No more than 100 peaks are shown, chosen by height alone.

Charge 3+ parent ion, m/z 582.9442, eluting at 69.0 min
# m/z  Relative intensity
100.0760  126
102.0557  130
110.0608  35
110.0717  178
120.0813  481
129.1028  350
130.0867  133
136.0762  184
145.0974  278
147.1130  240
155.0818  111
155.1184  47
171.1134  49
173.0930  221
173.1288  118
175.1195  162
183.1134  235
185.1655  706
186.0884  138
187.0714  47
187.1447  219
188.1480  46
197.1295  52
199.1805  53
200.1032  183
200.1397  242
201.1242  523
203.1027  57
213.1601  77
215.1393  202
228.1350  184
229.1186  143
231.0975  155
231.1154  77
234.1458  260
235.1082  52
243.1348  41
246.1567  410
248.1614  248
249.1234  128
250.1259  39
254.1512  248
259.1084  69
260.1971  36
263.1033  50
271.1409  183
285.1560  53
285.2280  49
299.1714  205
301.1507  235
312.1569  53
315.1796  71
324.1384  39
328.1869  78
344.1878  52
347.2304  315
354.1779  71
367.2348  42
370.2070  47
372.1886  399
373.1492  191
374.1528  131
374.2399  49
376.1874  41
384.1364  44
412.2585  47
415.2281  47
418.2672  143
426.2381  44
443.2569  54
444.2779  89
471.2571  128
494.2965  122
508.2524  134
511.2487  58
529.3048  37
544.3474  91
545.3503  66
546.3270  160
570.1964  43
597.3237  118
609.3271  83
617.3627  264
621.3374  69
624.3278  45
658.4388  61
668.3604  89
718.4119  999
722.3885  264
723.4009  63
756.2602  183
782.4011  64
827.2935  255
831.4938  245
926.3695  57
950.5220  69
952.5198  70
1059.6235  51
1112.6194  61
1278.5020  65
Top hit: N[Deamidated]MHADADAVVTLFDAR
Reliability: good
Calculated monoisotopic mass: 1745.8043 Da; Bond coverage: 10 of 15; Precursor neutral mass: 1745.811 Da; Stretches of unproven order: N1-H3, A4-D5, A6-D7, F13-D14
Ions assigned:
- H immonium, 110.0717
- F immonium, 120.0813
- y1, 175.1195
- y2, 246.1567
- b3, 384.1364
- y4, 508.2524
- b5, 570.1964
- y5, 621.3374
- y6, 722.3885
- b7, 756.2602
- b8, 827.2935
- b9, 926.3695

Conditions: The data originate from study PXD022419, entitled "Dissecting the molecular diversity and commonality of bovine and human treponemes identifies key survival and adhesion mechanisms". The sample: material: cell pellet. Protein cleavage by trypsin. Recorded on Q Exactive.